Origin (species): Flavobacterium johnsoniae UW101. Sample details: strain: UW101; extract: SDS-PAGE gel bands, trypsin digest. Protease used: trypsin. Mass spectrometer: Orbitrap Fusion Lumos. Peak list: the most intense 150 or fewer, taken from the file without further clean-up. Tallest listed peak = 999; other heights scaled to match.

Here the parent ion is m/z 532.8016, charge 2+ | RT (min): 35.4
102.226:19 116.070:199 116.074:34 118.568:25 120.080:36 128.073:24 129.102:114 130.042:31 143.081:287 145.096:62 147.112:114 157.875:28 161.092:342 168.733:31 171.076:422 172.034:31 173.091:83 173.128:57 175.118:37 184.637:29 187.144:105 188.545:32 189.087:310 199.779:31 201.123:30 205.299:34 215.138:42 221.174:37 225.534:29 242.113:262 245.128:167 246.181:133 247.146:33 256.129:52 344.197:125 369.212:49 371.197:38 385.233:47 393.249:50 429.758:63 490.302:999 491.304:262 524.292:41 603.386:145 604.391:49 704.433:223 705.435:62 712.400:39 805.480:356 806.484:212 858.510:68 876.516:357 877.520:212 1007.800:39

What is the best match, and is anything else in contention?
STATTIPFVK - confident, 99%

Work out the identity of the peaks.
immonium F (120.08); y1-H2O (129.10); internal-TA-CO (145.10); y1 (147.11); a2 (161.09); b2-H2O (171.08); internal-TA (173.09); internal-TI-CO (187.14); b2 (189.09); internal-TI (215.14); b3-H2O (242.11); internal-PF (245.13); y2 (246.18); internal-FV (247.15); internal-PFV (344.20); y3 (393.25); y8-H2O 2+ (429.76); y4 (490.30); y4 M+1 (491.30); precursor-NH3 2+ (524.29); y5 (603.39); y5 M+1 (604.39); y6 (704.43); y6 M+1 (705.44); y7 (805.48); y7 M+1 (806.48); y8-H2O (858.51); y8 (876.52); y8 M+1 (877.52)

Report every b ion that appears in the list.
b2.

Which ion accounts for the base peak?
mz=490.302; ion=y4; description=the last 4 residues (PFVK), charge 1+